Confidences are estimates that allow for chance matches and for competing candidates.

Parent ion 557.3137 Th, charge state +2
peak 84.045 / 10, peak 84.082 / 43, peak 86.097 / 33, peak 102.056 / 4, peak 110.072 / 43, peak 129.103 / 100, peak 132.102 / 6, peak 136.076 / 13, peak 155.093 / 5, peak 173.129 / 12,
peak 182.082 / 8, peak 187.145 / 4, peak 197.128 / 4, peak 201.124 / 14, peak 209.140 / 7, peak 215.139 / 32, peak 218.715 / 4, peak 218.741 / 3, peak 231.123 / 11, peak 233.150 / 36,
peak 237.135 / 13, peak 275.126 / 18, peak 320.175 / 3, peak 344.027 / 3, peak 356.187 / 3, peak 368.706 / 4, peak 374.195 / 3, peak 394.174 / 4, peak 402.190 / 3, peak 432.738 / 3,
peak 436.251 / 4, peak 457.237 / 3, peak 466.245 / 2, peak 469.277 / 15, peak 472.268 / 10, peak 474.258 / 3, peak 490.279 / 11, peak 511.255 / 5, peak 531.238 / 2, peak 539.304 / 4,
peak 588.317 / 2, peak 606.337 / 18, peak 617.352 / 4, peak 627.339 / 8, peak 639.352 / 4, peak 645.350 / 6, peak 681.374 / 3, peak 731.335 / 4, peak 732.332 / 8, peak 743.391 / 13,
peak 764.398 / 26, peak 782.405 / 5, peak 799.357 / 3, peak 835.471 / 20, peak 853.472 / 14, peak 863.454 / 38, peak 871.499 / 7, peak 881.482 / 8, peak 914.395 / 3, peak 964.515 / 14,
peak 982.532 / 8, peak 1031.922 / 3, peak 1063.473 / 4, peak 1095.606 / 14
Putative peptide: ELKHHHVTL, probability 99%
Error: +3.4 ppm; Share of listed intensity explained: 64%; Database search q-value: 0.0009; Protein match: Nesprin-2 (SYNE2, Q8WXH0); Residues: 2869-2877; Protein's organism: Homo sapiens
Peak identities:
Imm-E-18 84.045
Imm-K-17 84.082
Imm-L/I 86.097
a1 102.056
Imm-H 110.072
y1 132.102
internal VT-28 173.129
internal VT 201.124
internal HV-28 209.140
a2 215.139
y2 233.150
internal HV 237.135
internal HH 275.126
internal HHV 374.195
y7^2 436.251
y4 469.277
b4-18 490.279
internal HHHV 511.255
y5 606.337
a5 617.352
b5-18 627.339
b5 645.350
y6 743.391
b6-18 764.398
b6 782.405
y7-18 853.472
b7-18 863.454
y7 871.499
b7 881.482
b8-18 964.515
b8 982.532

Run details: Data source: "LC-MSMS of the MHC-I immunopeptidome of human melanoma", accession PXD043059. This one is from Homo sapiens. Experimental condition: extract: MHC class I immunoprecipitated peptides. Sample preparation did not include digestion with a protease. Which instrument? orbitrap.